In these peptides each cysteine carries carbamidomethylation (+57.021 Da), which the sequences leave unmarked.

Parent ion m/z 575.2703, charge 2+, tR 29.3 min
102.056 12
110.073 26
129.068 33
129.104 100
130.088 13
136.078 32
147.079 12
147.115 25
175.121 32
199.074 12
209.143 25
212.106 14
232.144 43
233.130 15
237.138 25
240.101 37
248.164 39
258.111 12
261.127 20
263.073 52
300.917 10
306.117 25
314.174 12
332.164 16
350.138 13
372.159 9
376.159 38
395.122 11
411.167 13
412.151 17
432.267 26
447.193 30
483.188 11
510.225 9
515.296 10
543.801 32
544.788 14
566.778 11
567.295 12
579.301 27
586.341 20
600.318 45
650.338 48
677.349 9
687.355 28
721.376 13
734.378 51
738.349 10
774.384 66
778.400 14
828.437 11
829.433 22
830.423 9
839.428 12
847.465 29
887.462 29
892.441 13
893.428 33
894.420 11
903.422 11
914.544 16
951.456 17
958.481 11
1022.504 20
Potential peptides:
- M[Oxidation]DLSSPAAADR, confident
Modified residues: oxidation on M1; Molecular formula: C45H76N14O19S; Calculated monoisotopic mass: 1148.5132 Da; Error: +11.2 ppm; Share of listed intensity explained: 21%; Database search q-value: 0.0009
Labelled peaks: y1 175.121, y6 600.318, y7 687.355, y8 774.384, y9 887.462, b2 263.073, b3 376.159, b2-CH4SO 199.074

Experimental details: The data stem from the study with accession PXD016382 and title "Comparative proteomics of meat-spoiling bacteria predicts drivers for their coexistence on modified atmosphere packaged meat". The sample: material: bacterial cells; medium: meat simulation medium; time: exponential growth phase. Proteins were subjected to digestion with trypsin. Spectra were recorded on Q Exactive HF-X using HCD fragmentation.